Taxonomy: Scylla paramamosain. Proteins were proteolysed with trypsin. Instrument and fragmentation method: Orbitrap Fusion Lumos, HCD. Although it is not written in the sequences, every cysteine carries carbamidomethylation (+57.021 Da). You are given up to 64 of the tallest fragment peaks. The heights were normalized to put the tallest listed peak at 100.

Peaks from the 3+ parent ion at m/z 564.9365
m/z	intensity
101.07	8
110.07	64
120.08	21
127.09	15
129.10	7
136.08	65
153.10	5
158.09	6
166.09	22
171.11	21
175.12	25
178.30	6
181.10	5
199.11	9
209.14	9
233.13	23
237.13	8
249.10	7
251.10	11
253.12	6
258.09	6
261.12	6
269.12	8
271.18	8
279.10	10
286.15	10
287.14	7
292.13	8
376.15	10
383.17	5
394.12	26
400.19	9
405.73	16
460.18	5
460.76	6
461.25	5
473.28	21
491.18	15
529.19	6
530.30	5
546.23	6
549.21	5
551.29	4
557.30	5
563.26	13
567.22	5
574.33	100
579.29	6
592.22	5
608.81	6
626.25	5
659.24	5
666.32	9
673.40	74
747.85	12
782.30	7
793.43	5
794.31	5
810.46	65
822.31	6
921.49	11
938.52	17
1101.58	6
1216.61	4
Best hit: TPYDDYQHVTGQLR - 99%
Modified residues: none
Elemental formula: C74H109N21O25
Monoisotopic mass: 1691.7903 Da
Error: -1.6 ppm
Backbone bonds with an ion: 10 of 13
Observed mass: 1691.788 Da
Stretches of unproven order: T1-P2, G11-L13
Annotation: [(101.07, "immonium Q"), (110.07, "immonium H"), (136.08, "immonium Y"), (158.09, "y1-NH3"), (171.11, "a2"), (175.12, "y1"), (181.10, "b2-H2O"), (199.11, "b2"), (209.14, "HV-CO internal"), (233.13, "PY-CO internal"), (237.13, "HV internal"), (251.10, "YD-CO internal"), (261.12, "PY internal"), (269.12, "TGQ-H2O internal"), (271.18, "y2-NH3"), (279.10, "YD internal"), (287.14, "TGQ internal"), (292.13, "YQ internal"), (376.15, "PYD internal"), (394.12, "YDD internal"), (405.73, "y7++"), (460.76, "y8-H2O++"), (461.25, "y8-NH3++"), (473.28, "y4"), (491.18, "PYDD internal"), (551.29, "y9++"), (557.30, "y5-NH3"), (574.33, "y5"), (592.22, "b5"), (608.81, "y10++"), (666.32, "y11++"), (673.40, "y6"), (747.85, "y12++"), (782.30, "PYDDYQ internal"), (793.43, "y7-NH3"), (810.46, "y7"), (921.49, "y8-NH3"), (938.52, "y8"), (1101.58, "y9"), (1216.61, "y10")]